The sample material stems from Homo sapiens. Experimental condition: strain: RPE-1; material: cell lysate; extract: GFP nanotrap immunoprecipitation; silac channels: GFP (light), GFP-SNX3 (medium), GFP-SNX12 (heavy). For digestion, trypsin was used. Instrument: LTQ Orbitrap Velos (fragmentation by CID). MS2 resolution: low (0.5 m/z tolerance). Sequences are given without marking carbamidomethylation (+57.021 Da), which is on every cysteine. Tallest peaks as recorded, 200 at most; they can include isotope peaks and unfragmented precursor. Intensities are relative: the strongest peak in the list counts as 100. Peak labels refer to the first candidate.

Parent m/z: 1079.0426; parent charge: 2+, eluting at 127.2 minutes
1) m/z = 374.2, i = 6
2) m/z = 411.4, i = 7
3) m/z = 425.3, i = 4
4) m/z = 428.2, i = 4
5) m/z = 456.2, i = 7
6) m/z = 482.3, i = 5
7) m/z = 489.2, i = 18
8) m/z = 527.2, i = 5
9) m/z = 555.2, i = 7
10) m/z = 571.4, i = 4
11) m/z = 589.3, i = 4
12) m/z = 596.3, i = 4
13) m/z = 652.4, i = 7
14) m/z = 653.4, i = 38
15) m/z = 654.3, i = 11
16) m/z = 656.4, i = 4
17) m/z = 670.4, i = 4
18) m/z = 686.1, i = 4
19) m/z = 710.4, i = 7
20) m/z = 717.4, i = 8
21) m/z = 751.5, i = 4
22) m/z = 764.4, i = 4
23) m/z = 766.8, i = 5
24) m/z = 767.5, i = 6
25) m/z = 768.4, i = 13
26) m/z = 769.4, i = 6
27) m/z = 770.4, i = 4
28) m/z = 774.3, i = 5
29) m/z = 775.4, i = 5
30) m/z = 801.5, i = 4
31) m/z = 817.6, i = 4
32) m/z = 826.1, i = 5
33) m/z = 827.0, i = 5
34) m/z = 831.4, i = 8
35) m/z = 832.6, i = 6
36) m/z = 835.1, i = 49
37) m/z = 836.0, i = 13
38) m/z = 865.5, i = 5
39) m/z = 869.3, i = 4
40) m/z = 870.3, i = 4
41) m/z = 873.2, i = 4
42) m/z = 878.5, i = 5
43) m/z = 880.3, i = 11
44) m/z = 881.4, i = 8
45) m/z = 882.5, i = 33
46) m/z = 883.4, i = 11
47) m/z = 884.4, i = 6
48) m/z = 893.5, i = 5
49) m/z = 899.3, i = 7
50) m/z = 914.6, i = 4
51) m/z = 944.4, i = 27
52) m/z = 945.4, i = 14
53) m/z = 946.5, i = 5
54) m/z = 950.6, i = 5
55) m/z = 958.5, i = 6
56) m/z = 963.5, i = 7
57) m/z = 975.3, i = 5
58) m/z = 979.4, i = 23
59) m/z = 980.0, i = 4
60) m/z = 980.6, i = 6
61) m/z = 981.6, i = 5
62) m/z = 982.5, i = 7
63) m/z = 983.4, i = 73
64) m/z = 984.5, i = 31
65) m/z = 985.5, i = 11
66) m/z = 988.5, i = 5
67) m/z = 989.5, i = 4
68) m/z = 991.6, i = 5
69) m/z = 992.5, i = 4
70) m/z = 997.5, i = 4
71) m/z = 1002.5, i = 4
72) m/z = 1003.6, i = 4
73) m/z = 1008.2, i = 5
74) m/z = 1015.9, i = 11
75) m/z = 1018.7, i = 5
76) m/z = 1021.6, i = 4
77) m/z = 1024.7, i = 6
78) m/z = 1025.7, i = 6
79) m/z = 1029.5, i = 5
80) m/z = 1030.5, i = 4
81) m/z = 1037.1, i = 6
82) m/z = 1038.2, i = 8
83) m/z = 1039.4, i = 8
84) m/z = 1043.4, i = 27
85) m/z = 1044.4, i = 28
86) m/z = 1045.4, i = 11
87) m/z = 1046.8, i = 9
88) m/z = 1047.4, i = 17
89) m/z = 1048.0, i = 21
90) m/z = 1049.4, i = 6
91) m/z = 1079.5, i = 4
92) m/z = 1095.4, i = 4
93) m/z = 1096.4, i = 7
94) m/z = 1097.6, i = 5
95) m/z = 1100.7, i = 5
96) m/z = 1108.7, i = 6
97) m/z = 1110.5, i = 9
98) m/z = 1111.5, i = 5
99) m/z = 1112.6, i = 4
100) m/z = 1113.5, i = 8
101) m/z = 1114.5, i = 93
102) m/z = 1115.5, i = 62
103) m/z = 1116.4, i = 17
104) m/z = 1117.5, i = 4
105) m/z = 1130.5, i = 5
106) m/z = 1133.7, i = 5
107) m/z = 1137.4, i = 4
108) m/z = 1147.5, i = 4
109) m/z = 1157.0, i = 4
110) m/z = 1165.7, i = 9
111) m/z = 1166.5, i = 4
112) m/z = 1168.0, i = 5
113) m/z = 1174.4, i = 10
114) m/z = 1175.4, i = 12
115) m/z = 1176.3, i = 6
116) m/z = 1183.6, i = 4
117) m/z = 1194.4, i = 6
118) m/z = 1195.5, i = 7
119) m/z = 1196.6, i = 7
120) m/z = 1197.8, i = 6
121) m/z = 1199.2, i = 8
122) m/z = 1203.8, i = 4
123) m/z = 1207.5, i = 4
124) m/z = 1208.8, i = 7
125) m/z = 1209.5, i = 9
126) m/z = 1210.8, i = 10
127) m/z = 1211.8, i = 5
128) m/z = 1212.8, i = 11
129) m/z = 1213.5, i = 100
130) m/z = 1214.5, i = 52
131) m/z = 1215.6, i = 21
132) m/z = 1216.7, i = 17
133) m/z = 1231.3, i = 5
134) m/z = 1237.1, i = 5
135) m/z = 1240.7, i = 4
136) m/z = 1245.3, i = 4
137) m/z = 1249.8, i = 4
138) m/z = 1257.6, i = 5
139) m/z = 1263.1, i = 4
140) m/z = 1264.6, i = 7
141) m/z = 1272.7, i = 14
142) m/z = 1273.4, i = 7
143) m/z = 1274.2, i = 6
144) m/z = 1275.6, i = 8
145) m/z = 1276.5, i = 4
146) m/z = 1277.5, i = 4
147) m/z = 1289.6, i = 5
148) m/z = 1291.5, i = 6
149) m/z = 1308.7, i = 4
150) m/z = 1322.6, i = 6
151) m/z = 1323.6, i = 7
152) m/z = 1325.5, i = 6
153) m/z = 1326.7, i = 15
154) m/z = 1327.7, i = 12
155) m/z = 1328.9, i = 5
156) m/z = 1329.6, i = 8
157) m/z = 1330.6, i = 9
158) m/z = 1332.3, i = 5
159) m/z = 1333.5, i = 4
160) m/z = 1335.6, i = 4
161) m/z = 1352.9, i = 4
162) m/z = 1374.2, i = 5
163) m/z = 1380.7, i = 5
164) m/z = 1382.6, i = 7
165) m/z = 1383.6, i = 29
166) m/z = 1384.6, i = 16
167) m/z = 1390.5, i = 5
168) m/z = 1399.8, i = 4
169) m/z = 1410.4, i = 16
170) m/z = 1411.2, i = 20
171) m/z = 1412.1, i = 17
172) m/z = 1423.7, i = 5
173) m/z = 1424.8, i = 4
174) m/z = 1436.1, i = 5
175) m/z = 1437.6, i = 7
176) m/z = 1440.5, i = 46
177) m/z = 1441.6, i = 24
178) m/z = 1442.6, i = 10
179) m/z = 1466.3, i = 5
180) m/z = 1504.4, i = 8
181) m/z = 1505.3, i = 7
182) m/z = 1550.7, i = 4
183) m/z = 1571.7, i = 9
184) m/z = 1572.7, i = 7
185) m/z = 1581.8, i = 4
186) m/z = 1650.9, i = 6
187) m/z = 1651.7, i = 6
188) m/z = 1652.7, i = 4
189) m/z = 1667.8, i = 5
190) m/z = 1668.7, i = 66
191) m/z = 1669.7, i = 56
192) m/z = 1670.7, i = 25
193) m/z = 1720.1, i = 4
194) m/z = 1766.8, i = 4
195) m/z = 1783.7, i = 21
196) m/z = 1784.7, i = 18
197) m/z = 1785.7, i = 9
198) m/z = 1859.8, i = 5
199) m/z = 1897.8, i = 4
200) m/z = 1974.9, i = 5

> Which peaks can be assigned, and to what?
482.3 → y4+
596.3 → y5+
653.4 → y6+
768.4 → y7+
882.5 → y8+
983.4 → y9+
1114.5 → y10+
1213.5 → y11+
1326.7 → y12+
1383.6 → y13+
1440.5 → y14+
1571.7 → y15+
1668.7 → y16+
835.1 → y16++
1783.7 → y17+
374.2 → b3+
489.2 → b4+
774.3 → b7+
944.4 → b9+
1043.4 → b10+
1174.4 → b11+
1275.6 → b12+
1859.8 → b18+
1096.4 → y10-H2O+
1308.7 → y12-H2O+
1651.7 → y16-NH3+
1766.8 → y17-NH3+
1257.6 → b12-H2O+
654.3 → y6+ isotope
769.4 → y7+ isotope
883.4 → y8+ isotope
945.4 → b9+ isotope
984.5 → y9+ isotope
1097.6 → y10-H2O+ isotope
1115.5 → y10+ isotope
1214.5 → y11+ isotope
1276.5 → b12+ isotope
1327.7 → y12+ isotope
1384.6 → y13+ isotope
1441.6 → y14+ isotope
1572.7 → y15+ isotope
1652.7 → y16-NH3+ isotope
1669.7 → y16+ isotope
1784.7 → y17+ isotope

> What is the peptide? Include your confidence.
M[Oxidation]LLDPMGGIVMTNDGNAILR[Label:13C(6)15N(4)]
Confidence: very high, 99%